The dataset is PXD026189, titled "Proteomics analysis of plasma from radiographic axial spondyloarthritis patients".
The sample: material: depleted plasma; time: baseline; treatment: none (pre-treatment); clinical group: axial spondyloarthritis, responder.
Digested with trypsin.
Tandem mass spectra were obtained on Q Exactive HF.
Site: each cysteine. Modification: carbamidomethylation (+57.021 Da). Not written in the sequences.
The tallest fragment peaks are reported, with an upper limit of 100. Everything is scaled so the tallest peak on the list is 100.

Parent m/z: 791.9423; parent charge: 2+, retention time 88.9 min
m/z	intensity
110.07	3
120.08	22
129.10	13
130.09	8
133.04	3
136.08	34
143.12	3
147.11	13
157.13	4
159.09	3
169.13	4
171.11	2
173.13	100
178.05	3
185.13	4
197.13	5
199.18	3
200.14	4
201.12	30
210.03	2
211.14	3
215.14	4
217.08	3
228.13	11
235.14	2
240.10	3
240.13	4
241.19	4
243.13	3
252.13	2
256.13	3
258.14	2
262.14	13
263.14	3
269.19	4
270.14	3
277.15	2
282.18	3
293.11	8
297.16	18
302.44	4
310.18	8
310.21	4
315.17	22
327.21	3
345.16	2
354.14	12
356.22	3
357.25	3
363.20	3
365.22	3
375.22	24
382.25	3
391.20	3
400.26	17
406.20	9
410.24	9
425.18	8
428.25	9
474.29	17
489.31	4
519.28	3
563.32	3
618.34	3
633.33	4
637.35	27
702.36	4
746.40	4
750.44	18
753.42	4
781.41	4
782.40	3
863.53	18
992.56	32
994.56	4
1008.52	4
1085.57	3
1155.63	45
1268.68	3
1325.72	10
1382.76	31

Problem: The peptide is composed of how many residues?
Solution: 14 amino acid residues.

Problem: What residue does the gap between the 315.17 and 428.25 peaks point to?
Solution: The two peaks differ by 113.08; this matches leucine or isoleucine (L/I), residue mass 113.08.

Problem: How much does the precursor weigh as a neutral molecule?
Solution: Subtract 1.00728 from the m/z and multiply the result by 2: 1581.870 Da.

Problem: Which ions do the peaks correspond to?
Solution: y1+ 147.11 | y2+ 262.14 | y3+ 375.22 | y4+ 474.29 | y5+ 637.35 | y6+ 750.44 | y7+ 863.53 | y8+ 992.56 | y9+ 1155.63 | y11+ 1325.72 | y12+ 1382.76 | b2+ 201.12 | b3+ 258.14 | b4+ 315.17 | b5+ 428.25 | y1-H2O+ 129.10 | y1-NH3+ 130.09 | b3-H2O+ 240.13 | b4-H2O+ 297.16 | b5-H2O+ 410.24 | a2+ 173.13 | a5+ 400.26 | internal LG-CO 143.12 | internal LG 171.11 | internal EL-CO 215.14 | internal LGG 228.13 | internal YV-CO 235.14 | internal EL 243.13 | internal YV 263.14 | internal LY 277.15 | internal YE 293.11 | internal ELI 356.22 | internal GGLY 391.20 | internal LYE 406.20 | internal LIYV 489.31 | internal LYEL 519.28 | imm. Y 136.08

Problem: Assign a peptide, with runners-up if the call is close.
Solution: SLGGLYELIYVLDK 99%